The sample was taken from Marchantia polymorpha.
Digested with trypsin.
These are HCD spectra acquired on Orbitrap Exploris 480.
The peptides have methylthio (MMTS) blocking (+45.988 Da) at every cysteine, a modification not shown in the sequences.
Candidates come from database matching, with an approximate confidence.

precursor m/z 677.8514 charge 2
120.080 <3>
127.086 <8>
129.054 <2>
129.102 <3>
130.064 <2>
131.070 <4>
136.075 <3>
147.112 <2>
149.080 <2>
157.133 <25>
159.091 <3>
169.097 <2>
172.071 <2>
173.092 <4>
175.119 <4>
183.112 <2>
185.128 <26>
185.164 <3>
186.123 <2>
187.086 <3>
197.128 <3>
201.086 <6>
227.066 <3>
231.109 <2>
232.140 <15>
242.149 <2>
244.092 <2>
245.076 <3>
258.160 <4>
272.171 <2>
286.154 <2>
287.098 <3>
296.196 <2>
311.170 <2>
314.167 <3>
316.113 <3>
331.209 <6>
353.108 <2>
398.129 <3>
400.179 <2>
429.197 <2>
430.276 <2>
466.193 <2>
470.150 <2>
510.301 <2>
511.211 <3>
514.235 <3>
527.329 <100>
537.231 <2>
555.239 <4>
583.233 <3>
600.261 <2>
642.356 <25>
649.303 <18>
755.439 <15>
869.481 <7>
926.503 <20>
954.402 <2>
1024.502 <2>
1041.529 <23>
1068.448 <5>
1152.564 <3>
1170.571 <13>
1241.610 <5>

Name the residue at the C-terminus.
Residue: arginine (R).

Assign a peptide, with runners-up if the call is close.
LAEDGNLDPVVGR 99%

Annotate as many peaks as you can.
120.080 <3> [?]
127.086 <8> [?]
129.054 <2> [?]
129.102 <3> [?]
130.064 <2> [?]
131.070 <4> [?]
136.075 <3> [?]
147.112 <2> [?]
149.080 <2> [?]
157.133 <25> [a2]
159.091 <3> [?]
169.097 <2> [?]
172.071 <2> [internal GN]
173.092 <4> [internal AE-CO]
175.119 <4> [y1]
183.112 <2> [?]
185.128 <26> [b2]
185.164 <3> [?]
186.123 <2> [?]
187.086 <3> [?]
197.128 <3> [internal PV]
201.086 <6> [internal AE]
227.066 <3> [internal ED-H2O]
231.109 <2> [?]
232.140 <15> [y2]
242.149 <2> [?]
244.092 <2> [?]
245.076 <3> [internal ED]
258.160 <4> [?]
272.171 <2> [?]
286.154 <2> [?]
287.098 <3> [internal DGN]
296.196 <2> [internal PVV]
311.170 <2> [?]
314.167 <3> [b3]
316.113 <3> [internal AED]
331.209 <6> [y3]
353.108 <2> [?]
398.129 <3> [?]
400.179 <2> [internal DGNL]
429.197 <2> [b4]
430.276 <2> [y4]
466.193 <2> [?]
470.150 <2> [?]
510.301 <2> [y5-NH3]
511.211 <3> [?]
514.235 <3> [?]
527.329 <100> [y5]
537.231 <2> [?]
555.239 <4> [?]
583.233 <3> [b6-NH3]
600.261 <2> [b6]
642.356 <25> [y6]
649.303 <18> [?]
755.439 <15> [y7]
869.481 <7> [y8]
926.503 <20> [y9]
954.402 <2> [?]
1024.502 <2> [?]
1041.529 <23> [y10]
1068.448 <5> [?]
1152.564 <3> [y11-H2O]
1170.571 <13> [y11]
1241.610 <5> [y12]

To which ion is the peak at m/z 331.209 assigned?
Ion: y3. m/z: 331.209. Corresponds to the last 3 residues (VGR), charge 1+.

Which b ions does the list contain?
b2, b3, b4 and b6.

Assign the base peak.
m/z 527.329 is due to y5, that is, the last 5 residues (PVVGR), charge 1+.